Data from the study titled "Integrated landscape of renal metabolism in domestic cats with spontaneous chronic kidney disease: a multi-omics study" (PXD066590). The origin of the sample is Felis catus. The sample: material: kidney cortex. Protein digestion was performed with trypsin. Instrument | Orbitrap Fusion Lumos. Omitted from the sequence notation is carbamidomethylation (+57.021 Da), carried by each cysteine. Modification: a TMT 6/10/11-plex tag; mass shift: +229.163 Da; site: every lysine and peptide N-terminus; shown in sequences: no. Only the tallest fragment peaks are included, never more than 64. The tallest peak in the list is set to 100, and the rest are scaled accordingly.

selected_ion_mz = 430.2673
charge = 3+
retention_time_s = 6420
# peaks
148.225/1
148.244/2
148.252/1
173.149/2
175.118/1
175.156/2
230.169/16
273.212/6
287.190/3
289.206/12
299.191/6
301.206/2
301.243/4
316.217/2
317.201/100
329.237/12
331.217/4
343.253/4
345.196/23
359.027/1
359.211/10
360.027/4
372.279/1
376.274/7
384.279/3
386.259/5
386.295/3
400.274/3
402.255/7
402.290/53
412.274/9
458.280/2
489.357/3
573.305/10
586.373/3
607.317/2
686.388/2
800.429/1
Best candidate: DIDLNLK
Reliability: outside chance
Other contenders: DLDINLK (outside chance); DLDLNLK (outside chance)
The I/L forms fit the peaks equally well.
Precursor neutral mass: 1287.780 Da
Peak assignments, taking the likeliest candidate: {"317.201": "a(1)", "345.196": "b(1)", "230.169": "tag ion", "573.305": "b(3)", "376.274": "y(1)", "489.357": "y(2)", "586.373": "y(3)-NH3", "458.280": "b(2)", "686.388": "b(4)", "800.429": "b(5)"}